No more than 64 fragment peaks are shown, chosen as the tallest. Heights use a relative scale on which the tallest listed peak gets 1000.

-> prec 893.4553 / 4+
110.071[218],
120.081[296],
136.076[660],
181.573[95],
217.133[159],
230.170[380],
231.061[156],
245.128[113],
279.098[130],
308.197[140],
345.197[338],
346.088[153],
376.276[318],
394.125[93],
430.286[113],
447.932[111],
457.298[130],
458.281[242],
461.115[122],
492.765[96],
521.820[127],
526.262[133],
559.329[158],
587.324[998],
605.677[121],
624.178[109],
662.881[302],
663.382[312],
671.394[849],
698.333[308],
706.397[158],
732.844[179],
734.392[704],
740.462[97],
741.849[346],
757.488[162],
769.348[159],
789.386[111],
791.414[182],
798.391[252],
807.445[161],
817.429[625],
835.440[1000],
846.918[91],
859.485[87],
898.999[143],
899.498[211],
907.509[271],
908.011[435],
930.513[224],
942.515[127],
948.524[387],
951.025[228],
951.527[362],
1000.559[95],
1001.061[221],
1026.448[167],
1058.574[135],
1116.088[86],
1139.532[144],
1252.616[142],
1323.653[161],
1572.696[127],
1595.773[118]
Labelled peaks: 376.276: y1 | 757.488: y4 | 457.298: y5++ | 521.820: y6++ | 671.394: y9++ | 447.932: y9+++ | 907.509: y13++ | 951.025: y14++ | 1000.559: y15++ | 345.197: b1 | 458.281: b2 | 587.324: b3 | 734.392: b4 | 835.440: b5 | 948.524: b6 | 740.462: y4-NH3 | 662.881: y9-NH3++ | 898.999: y13-NH3++ | 942.515: y14-NH3++ | 817.429: b5-H2O | 930.513: b6-H2O | 430.286: a2 | 559.329: a3 | 706.397: a4 | 807.445: a5 | 217.133: int. PF-CO | 231.061: int. DD | 245.128: int. PF | 279.098: int. YD | 346.088: int. DDD | 394.125: int. YDD | 461.115: int. DDDD | 120.081: immonium F | 136.076: immonium Y | 230.170: cleaved tag | 663.382: y9-NH3++ isotope | 899.498: y13-NH3++ isotope | 908.011: y13++ isotope | 951.527: y14++ isotope | 1001.061: y15++ isotope
First choice: (tmt)-DLEFTIYDDDDVSPFLDGLEERPQRK(tmt), near certain, 99%
Modified residues: a TMT 6/10/11-plex tag on the N-terminus and a TMT 6/10/11-plex tag on K26 | Error: -0.3 ppm | Matched intensity: 76% | From protein: Proteasome subunit alpha type-1 (Psma1, Q9R1P4) | Taxon: Mus musculus | Precursor neutral mass: 3569.792 Da | Residues whose order the peaks leave open: Y7-D11, P14-D17, G18-E20, P23-R25
Looks chimeric with: (tmt)-DGTRDYTEIDSIPPLPLHALLAADQDTSYR, charge 4, m/z 893.96; its peaks: 526.262: y4 | 769.348: y6 | 1026.448: y9 | 1139.532: y10 | 1252.616: y11 | 1323.653: y12 | 1595.773: b12

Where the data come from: The material is from Mus musculus. Proteolysis: trypsin. Instrument: Orbitrap Eclipse, HCD.